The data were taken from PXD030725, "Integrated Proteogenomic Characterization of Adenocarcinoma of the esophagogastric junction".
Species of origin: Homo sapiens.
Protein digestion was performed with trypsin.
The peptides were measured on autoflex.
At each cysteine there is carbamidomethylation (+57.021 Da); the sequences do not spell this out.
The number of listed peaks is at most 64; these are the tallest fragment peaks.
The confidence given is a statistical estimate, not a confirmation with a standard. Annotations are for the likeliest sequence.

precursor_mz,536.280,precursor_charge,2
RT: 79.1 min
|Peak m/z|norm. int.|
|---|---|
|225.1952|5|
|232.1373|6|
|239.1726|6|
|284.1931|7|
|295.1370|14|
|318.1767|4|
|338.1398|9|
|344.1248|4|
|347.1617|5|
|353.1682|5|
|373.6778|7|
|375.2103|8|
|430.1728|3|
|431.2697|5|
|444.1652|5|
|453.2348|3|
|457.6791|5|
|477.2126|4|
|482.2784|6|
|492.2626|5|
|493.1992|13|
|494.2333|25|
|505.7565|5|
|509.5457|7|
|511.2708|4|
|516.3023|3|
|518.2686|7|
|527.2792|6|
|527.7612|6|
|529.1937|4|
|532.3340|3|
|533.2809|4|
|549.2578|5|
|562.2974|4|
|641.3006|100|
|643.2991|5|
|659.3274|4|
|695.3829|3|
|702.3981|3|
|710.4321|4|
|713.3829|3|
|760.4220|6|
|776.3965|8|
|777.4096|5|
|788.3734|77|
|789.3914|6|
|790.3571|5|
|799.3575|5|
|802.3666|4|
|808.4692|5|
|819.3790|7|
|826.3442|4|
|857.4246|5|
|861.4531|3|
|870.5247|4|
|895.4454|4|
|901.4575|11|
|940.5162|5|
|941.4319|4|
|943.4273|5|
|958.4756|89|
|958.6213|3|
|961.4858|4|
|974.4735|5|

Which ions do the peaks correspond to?
232.1373 -> y2, 284.1931 -> b3, 347.1617 -> y3, 431.2697 -> b4, 477.2126 -> y4-NH3, 494.2333 -> y4, 527.2792 -> prec-H2O^2, 527.7612 -> prec-NH3^2, 641.3006 -> y5, 788.3734 -> y6, 901.4575 -> y7, 941.4319 -> y8-NH3, 958.4756 -> y8

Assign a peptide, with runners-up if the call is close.
IGLFFFDGR
How sure: 0.99